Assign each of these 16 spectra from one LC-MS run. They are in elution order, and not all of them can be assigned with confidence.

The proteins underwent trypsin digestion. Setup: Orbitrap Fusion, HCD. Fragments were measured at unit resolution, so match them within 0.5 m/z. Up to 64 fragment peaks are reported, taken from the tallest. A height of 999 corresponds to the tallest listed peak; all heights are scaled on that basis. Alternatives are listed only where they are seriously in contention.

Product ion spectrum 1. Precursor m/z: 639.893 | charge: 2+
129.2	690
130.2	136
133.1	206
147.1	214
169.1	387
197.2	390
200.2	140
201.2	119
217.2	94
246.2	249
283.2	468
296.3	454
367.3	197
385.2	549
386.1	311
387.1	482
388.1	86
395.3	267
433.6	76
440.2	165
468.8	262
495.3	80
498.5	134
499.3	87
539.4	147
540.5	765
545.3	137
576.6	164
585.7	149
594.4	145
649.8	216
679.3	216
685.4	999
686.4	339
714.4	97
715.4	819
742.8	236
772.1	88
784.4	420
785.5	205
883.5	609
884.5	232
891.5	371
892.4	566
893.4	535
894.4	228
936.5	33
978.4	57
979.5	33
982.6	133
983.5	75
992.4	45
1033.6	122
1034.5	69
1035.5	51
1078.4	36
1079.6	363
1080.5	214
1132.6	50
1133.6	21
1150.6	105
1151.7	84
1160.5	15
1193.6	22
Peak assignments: 147.1 y1, 246.2 y2, 685.4 y7, 784.4 y8, 883.5 y9, 982.6 y10, 1079.6 y11, 540.5 y11^2, 1150.6 y12, 200.2 b2, 495.3 b5, 594.4 b6, 1033.6 b11, 129.2 y1-H2O, 686.4 y7 M+1, 785.5 y8 M+1, 884.5 y9 M+1, 983.5 y10 M+1, 1034.5 b11 M+1, 1080.5 y11 M+1, 1151.7 y12 M+1
ID: KAPVVVPAGVDVK
Assignment confidence: 99%
Formula: C59H103N15O16; Termini: one end was not made by the enzyme

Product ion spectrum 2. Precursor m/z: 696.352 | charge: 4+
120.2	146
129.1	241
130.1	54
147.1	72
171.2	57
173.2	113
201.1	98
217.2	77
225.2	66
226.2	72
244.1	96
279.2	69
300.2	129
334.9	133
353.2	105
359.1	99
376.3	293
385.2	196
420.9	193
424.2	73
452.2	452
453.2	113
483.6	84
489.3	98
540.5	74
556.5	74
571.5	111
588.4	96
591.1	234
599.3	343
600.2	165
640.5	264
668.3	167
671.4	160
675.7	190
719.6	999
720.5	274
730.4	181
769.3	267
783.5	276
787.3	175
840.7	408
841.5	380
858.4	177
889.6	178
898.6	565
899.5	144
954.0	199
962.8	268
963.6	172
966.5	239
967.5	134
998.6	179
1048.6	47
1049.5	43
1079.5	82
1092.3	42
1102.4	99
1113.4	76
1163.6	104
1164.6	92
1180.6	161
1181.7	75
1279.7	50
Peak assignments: 147.1 y1, 489.3 y4, 730.4 y6, 966.5 y8, 1079.5 y9, 540.5 y9^2, 1180.6 y10, 591.1 y10^2, 640.5 y11^2, 719.6 y13^2, 783.5 y14^2, 840.7 y15^2, 898.6 y16^2, 962.8 y17^2, 998.6 y18^2, 225.2 b2, 353.2 b3, 452.2 b4, 300.2 b5^2, 787.3 b7, 858.4 b8, 1102.4 b10, 129.1 y1-H2O, 1163.6 y10-NH3, 889.6 y16-H2O^2, 954.0 y17-H2O^2, 668.3 b6-H2O, 769.3 b7-H2O, 424.2 a4, 599.3 b5 or y16^3, 453.2 b4 M+1, 967.5 y8 M+1, 1164.6 y10-NH3 M+1, 1181.7 y10 M+1
ID: HSQVFSTAEDN(deam)QSAVTIHVLQGERK
Assignment confidence: 75%
Alternatives: HSQVFSTAEDNQ(deam)SAVTIHVLQGERK 15%
Localization is not certain.

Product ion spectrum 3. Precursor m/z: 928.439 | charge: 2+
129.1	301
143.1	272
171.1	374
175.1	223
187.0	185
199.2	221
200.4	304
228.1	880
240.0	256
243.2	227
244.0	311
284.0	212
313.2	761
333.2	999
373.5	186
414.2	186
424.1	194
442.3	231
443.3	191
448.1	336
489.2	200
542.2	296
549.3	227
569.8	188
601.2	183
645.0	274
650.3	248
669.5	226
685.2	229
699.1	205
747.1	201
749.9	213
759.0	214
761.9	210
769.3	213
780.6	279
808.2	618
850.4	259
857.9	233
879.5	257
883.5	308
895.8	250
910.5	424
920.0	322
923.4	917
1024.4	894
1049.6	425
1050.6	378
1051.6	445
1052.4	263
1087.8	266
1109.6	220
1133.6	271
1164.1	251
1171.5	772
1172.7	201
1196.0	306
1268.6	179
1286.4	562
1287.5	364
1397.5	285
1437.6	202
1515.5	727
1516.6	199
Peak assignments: 175.1 y1, 333.2 y3, 448.1 y4, 549.3 y5, 650.3 y6, 808.2 y8, 923.4 y9, 1024.4 y10, 1171.5 y11, 1286.4 y12, 1515.5 y14, 171.1 b2, 228.1 b3, 442.3 b5, 1268.6 y12-H2O, 1397.5 y13-NH3, 424.1 b5-H2O, 143.1 a2, 313.2 a4, 414.2 a5, 542.2 a6, 1172.7 y11 M+1, 1287.5 y12 M+1, 1516.6 y14 M+1
ID: VAGITQDFTDGTTTN(deam)TGR
Assignment confidence: 98%
Formula: C76H122N22O32

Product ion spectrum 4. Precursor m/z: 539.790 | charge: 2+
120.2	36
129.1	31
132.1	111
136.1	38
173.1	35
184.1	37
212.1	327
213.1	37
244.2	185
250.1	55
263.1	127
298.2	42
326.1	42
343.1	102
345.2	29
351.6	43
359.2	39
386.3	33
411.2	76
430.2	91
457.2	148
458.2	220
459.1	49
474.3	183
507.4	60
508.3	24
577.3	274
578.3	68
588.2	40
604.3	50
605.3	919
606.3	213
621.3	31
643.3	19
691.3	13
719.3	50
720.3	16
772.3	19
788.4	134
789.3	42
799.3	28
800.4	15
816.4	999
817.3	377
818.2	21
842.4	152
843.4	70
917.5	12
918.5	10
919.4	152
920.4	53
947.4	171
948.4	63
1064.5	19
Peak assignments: 132.1 y1, 263.1 y2, 474.3 y4, 621.3 y5, 244.2 b2, 345.2 b3, 458.2 b4, 605.3 b5, 816.4 b7, 947.4 b8, 359.2 y3-H2O, 457.2 y4-NH3, 604.3 y5-NH3, 588.2 b5-NH3, 799.3 b7-NH3, 129.1 a1, 430.2 a4, 577.3 a5, 788.4 a7, 919.4 a8, 459.1 b4 M+1, 606.3 b5 M+1, 800.4 b7-NH3 M+1, 817.3 b7 M+1, 948.4 b8 M+1
ID: RSTIFPNMI
Assignment confidence: 99%
Formula: C48H79N13O13S; Termini: one end was not made by the enzyme

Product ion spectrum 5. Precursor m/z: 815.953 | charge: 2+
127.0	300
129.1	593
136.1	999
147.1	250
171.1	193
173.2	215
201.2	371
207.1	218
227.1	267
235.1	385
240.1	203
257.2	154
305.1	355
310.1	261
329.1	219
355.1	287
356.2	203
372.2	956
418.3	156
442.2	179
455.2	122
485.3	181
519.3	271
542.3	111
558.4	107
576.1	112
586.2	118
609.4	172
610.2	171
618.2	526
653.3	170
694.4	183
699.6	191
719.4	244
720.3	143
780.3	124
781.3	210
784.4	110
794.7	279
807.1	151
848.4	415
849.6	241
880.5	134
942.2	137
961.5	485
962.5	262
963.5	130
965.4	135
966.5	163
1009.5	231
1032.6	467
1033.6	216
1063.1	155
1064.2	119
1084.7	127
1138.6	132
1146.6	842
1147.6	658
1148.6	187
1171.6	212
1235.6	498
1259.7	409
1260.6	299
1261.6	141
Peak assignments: 147.1 y1, 305.1 y3, 418.3 y4, 519.3 y5, 618.2 y6, 719.4 y7, 848.4 y8, 961.5 y9, 1032.6 y10, 1146.6 y11, 1259.7 y12, 201.2 b2, 372.2 b3, 485.3 b4, 129.1 y1-H2O, 355.1 b3-NH3, 653.3 b6-NH3, 173.2 a2, 807.1 precursor-H2O^2, 720.3 y7 M+1, 849.6 y8 M+1, 962.5 y9 M+1, 1033.6 y10 M+1, 1147.6 y11 M+1, 1260.6 y12 M+1
ID: AEK(carb)INALETVTIASK
Assignment confidence: 90%
Formula: C70H123N19O25

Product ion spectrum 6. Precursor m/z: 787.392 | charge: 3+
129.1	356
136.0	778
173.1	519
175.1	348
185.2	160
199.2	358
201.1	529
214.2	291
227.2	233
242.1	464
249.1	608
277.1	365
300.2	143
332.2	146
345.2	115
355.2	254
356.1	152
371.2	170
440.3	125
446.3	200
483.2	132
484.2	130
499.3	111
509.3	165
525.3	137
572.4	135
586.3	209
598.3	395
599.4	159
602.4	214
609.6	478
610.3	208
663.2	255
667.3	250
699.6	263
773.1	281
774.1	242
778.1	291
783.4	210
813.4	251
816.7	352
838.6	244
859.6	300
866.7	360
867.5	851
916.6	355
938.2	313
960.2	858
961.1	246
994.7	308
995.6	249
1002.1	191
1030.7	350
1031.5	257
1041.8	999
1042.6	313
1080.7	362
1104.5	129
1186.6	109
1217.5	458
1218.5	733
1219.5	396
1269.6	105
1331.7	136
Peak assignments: 175.1 y1, 446.3 y4, 1217.5 y11, 609.6 y11^2, 667.3 y12^2, 483.2 y13^3, 773.1 y14^2, 816.7 y15^2, 866.7 y16^2, 916.6 y17^2, 960.2 y18^2, 1041.8 y19^2, 277.1 b2, 440.3 b3, 813.4 b14^2, 249.1 a2, 499.3 a4, 509.3 b4-H2O or y9^2, 136.0 Y immonium
ID: YLYSVTSPDDSLRQATDSALR via the M+2 peak
Assignment confidence: 98%
Formula: C101H160N28O37

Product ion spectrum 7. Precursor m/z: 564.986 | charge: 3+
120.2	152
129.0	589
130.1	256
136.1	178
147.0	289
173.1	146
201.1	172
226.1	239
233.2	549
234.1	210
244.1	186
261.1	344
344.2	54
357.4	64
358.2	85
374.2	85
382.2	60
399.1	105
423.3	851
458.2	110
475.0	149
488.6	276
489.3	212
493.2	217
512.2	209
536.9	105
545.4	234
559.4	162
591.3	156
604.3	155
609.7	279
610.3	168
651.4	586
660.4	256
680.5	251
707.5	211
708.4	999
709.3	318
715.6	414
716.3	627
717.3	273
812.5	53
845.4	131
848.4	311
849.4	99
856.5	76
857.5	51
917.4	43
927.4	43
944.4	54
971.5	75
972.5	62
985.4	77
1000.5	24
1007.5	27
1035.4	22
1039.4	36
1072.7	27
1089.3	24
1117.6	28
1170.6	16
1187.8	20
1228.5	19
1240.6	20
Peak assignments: 147.0 y1, 261.1 y2, 374.2 y3, 604.3 y5, 848.4 y7, 985.4 y8, 493.2 y8^2, 399.1 b3, 512.2 b4, 708.4 b6, 845.4 b7, 423.3 b7^2, 488.6 b8^2, 545.4 b9^2, 609.7 b10^2, 660.4 b11^2, 129.0 y1-H2O, 244.1 y2-NH3, 458.2 y4-NH3, 382.2 b3-NH3, 651.4 b11-H2O^2, 591.3 b5-H2O or y10^2, 709.3 b6 M+1, 849.4 y7 M+1
ID: (fo)-TIRIPVHMIETINK
Assignment confidence: 50%
Alternatives: T(fo)IRIPVHMIETINK 25%
Localization is not certain.

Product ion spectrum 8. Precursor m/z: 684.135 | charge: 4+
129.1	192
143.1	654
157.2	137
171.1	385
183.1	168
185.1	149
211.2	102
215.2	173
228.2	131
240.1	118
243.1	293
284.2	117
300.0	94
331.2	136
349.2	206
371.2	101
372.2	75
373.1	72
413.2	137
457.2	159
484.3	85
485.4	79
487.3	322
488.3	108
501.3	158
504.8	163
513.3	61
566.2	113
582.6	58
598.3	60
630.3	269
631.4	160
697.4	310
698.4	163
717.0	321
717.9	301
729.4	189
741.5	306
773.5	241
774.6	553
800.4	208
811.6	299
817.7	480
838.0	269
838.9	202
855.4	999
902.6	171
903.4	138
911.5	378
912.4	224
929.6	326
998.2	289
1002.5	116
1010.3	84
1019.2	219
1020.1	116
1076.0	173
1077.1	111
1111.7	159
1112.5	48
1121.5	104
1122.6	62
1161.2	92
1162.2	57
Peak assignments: 487.3 y4, 697.4 y6, 349.2 y6^2, 929.6 y17^2, 998.2 y18^2, 1076.0 y20^2, 1111.7 y21^2, 741.5 y21^3, 1161.2 y22^2, 774.6 y22^3, 817.7 y23^3, 855.4 y24^3, 171.1 b2, 284.2 b3, 413.2 b4, 911.5 b18^2, 1019.2 b20^2, 902.6 b18-H2O^2, 143.1 a2, 484.3 a5, 488.3 y4 M+1, 698.4 y6 M+1
ID: AVLEVAGVHNVLAK(ac)AYGSTNPINVVR
Assignment confidence: 35%

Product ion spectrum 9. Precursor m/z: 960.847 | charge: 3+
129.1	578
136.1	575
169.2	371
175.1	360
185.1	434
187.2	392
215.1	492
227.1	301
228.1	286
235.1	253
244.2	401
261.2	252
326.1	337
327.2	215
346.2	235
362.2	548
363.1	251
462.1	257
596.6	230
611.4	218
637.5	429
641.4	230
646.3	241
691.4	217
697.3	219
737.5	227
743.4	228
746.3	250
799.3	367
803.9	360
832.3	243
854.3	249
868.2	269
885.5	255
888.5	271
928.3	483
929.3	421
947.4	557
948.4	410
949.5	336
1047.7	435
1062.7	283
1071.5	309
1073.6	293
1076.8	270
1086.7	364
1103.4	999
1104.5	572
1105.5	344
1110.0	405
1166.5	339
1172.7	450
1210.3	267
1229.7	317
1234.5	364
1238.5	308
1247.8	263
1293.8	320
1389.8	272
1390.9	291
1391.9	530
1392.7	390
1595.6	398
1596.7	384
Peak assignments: 1389.8 y12, 888.5 y16^2, 885.5 y23^3, 227.1 b2, 596.6 b10^2, 646.3 b11^2, 1390.9 b12, 803.9 b14^2, 868.2 b15^2, 129.1 y1-H2O, 746.3 y13^2 or b13^2
ID: ILDDLRHLESVVTN(deam)KISEIEADLEK
Assignment confidence: 35%
Alternatives: GELHLSVLIENMRREGFELAVSRPK 20%
More than one peptide fits the precursor and some of the fragments.

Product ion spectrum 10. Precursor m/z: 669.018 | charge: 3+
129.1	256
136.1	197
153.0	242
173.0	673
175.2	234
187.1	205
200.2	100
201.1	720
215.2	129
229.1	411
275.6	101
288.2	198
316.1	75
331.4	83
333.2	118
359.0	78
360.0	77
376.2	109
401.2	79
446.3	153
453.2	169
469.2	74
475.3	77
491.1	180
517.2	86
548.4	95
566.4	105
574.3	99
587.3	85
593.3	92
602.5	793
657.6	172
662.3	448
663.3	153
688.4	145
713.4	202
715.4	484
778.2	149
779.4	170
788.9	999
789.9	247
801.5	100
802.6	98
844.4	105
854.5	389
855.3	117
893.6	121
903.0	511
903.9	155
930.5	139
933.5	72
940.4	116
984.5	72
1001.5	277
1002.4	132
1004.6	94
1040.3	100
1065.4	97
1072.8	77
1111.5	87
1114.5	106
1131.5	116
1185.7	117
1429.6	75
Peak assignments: 175.2 y1, 333.2 y3, 446.3 y4, 574.3 y5, 688.4 y6, 801.5 y7, 930.5 y8, 1001.5 y9, 1114.5 y10, 1185.7 y11, 593.3 y11^2, 1429.6 y13, 715.4 y13^2, 788.9 y14^2, 854.5 y15^2, 903.0 y16^2, 602.5 y16^3, 201.1 b2, 1004.6 b9, 316.1 y3-NH3, 984.5 y9-NH3, 173.0 a2, 1002.4 y9 M+1
ID: TVPMFN(deam)EALAELNKIASR
Assignment confidence: 98%
Formula: C88H145N23O28S

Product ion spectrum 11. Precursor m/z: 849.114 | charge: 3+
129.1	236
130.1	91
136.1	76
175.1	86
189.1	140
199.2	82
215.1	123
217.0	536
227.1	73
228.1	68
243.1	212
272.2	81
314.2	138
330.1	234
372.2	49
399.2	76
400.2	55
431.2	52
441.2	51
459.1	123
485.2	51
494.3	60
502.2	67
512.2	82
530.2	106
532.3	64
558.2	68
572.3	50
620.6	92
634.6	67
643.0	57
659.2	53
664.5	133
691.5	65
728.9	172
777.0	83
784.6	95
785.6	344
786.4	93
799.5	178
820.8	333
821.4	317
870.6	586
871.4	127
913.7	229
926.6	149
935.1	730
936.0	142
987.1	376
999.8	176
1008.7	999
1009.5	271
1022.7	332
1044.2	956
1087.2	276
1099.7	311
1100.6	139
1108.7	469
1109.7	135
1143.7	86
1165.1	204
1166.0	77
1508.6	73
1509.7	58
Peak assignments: 175.1 y1, 532.3 y4, 558.2 y9^2, 664.5 y11^2, 728.9 y12^2, 785.6 y13^2, 820.8 y14^2, 870.6 y15^2, 935.1 y16^2, 1008.7 y17^2, 1044.2 y18^2, 1108.7 y19^2, 1165.1 y20^2, 217.0 b2, 330.1 b3, 459.1 b4, 530.2 b5, 999.8 y17-H2O^2, 1099.7 y19-H2O^2, 199.2 b2-H2O, 441.2 b4-H2O, 512.2 b5-H2O, 659.2 b6-H2O, 189.1 a2, 502.2 a5
ID: SELEAFEVALENVRPTVEVK(carb)SR
Assignment confidence: 80%

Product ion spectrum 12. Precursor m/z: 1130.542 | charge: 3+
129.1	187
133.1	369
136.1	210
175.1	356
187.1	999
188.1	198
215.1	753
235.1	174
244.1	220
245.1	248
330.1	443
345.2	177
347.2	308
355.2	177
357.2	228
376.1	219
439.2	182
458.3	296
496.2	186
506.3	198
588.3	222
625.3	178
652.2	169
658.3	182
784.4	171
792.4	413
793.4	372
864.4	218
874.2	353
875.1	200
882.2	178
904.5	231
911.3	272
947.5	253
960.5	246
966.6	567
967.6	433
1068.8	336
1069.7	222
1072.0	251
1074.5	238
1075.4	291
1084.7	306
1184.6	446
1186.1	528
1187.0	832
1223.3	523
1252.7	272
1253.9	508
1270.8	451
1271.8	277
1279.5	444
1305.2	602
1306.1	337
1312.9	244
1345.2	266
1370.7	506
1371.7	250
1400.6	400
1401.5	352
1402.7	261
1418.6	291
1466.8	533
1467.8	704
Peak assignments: 439.2 y3, 864.4 y7, 1075.4 y9, 1084.7 y19^2, 1279.5 y22^2, 1418.6 y24^2, 1466.8 y25^2, 215.1 b2, 330.1 b3, 458.3 b4, 129.1 y1-H2O, 187.1 a2, 136.1 Y immonium
ID: TLDQPFMLYLAYNAPHLPNDNPAPEQYQ(deam)K
Assignment confidence: 35%
Alternatives: TLDQPFMLYLAYN(deam)APHLPNDNPAPEQYQK 30%; TLDQPFMLYLAYNAPHLPN(deam)DNPAPEQYQK 5%; TLDQPFMLYLAYNAPHLPNDN(deam)PAPEQYQK 5%
Localization is not certain.

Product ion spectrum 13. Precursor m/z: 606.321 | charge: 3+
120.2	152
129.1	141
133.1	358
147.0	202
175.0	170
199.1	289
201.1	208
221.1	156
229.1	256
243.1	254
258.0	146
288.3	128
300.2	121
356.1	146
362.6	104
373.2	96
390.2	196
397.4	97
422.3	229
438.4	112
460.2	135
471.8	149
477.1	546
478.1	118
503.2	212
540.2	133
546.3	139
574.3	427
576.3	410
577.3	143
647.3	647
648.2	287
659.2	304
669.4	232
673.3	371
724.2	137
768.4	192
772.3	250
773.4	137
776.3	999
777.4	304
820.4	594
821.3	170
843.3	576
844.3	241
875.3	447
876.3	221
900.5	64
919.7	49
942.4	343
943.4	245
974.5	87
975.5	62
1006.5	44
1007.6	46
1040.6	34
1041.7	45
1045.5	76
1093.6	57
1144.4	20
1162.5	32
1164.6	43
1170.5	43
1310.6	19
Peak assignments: 147.0 y1, 390.2 y3, 477.1 y4, 576.3 y5, 647.3 y6, 776.3 y7, 875.3 y8, 438.4 y8^2, 974.5 y9, 1045.5 y10, 659.2 b5, 772.3 b6, 843.3 b7, 422.3 b7^2, 942.4 b8, 471.8 b8^2, 1041.7 b9, 1170.5 b10, 129.1 y1-H2O, 258.0 y2-H2O, 460.2 y4-NH3, 478.1 y4 M+1, 577.3 y5 M+1, 648.2 y6 M+1, 773.4 b6 M+1, 777.4 y7 M+1, 844.3 b7 M+1, 876.3 y8 M+1, 943.4 b8 M+1, 975.5 y9 M+1
ID: MNK(carb)EILAVVEAVSNEK
Assignment confidence: 30%
Alternatives: (carb)-MNKEILAVVEAVSNEK 25%
Localization is not certain.

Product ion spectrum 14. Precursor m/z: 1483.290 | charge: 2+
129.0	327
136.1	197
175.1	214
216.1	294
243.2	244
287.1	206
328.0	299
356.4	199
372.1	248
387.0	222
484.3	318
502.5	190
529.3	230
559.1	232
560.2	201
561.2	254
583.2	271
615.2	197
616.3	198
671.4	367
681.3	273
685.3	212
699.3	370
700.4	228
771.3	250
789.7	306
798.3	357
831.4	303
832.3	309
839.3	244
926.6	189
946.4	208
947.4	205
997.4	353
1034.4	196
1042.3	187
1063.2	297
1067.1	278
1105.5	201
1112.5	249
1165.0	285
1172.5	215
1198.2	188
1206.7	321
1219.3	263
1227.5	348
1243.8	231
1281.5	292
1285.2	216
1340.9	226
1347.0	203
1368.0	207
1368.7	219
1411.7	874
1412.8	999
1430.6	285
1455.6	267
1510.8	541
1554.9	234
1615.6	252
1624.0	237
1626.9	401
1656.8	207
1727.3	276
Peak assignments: 175.1 y1, 615.2 y5, 831.4 y7, 946.4 y8, 1172.5 y10, 1243.8 y11, 1411.7 y13, 1510.8 y14, 1219.3 y23^2, 216.1 b2, 287.1 b3, 529.3 b5, 699.3 b7, 798.3 b8, 926.6 b9, 997.4 b10, 1112.5 b11, 1227.5 b12, 1455.6 b14, 1430.6 y27-H2O^2, 681.3 b7-H2O, 372.1 a4, 671.4 a7
ID: SQAIEGLVKAN(deam)DIDVPAALIDSEIDVLR
Assignment confidence: 98%
Formula: C129H217N33O46

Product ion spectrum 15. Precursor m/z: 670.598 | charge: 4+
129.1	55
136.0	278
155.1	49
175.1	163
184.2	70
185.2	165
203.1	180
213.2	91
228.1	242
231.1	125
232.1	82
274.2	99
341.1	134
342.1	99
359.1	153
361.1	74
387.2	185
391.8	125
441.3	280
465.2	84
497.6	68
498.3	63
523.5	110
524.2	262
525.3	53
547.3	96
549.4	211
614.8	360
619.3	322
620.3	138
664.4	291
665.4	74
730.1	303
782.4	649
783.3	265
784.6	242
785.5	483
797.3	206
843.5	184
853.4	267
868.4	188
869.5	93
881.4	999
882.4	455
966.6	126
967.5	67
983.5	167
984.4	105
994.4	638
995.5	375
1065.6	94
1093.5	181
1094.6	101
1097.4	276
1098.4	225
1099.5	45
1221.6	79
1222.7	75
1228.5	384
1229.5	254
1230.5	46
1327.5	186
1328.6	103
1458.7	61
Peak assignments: 175.1 y1, 274.2 y2, 387.2 y3, 524.2 y4, 797.3 y6, 868.4 y7, 983.5 y8, 1097.4 y9, 549.4 y9^2, 1228.5 y10, 614.8 y10^2, 1327.5 y11, 664.4 y11^2, 1458.7 y12, 730.1 y12^2, 843.5 y14^2, 465.2 b3, 619.3 b5, 782.4 b6, 391.8 b6^2, 881.4 b7, 441.3 b7^2, 994.4 b8, 497.6 b8^2, 1093.5 b9, 547.3 b9^2, 1221.6 b10, 853.4 a7, 1065.6 a9, 136.0 Y immonium, 525.3 y4 M+1, 620.3 b5 M+1, 783.3 b6 M+1, 869.5 y7 M+1, 882.4 b7 M+1, 984.4 y8 M+1, 995.5 b8 M+1, 1094.6 b9 M+1, 1098.4 y9 M+1, 1222.7 b10 M+1, 1229.5 y10 M+1, 1328.6 y11 M+1
ID: K(ac)FFPGYVLVQMVMNDASWHLVR
Assignment confidence: 20%
Alternatives: (ac)-KFFPGYVLVQMVMNDASWHLVR 10%
Localization is not certain.

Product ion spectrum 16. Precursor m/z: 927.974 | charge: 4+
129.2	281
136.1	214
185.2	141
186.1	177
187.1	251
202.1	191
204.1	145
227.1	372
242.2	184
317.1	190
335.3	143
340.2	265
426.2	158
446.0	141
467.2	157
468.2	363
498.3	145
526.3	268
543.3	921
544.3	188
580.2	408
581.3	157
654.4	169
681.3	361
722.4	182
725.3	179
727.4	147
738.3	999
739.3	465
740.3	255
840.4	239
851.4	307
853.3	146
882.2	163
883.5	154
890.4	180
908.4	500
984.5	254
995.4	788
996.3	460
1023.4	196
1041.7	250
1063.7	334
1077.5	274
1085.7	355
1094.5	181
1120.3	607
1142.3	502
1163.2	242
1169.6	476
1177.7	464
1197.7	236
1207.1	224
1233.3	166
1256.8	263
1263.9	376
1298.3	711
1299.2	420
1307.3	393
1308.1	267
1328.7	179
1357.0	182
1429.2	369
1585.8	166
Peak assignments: 335.3 y3, 580.2 y6, 681.3 y7, 738.3 y8, 851.4 y9, 426.2 y9^2, 908.4 y10, 995.4 y11, 1094.5 y12, 1256.8 y26^2, 1169.6 y35^3, 202.1 b2, 853.3 b8, 1085.7 b20^2, 1142.3 b21^2, 1177.7 b22^2, 1263.9 b24^2, 1307.3 b25^2, 1357.0 b26^2, 317.1 y3-H2O, 890.4 y10-H2O, 1077.5 y12-NH3, 1023.4 y22-H2O^2, 722.4 b7-H2O, 1298.3 b25-H2O^2, 498.3 b5 or y11^2, 136.1 Y immonium, 581.3 y6 M+1, 739.3 y8 M+1, 996.3 y11 M+1
ID: SNPQAELIKDVYGIDDALRAIAGDSVSGLGTGGMSTK via the M+2 peak
Assignment confidence: 99%
Formula: C157H260N44O57S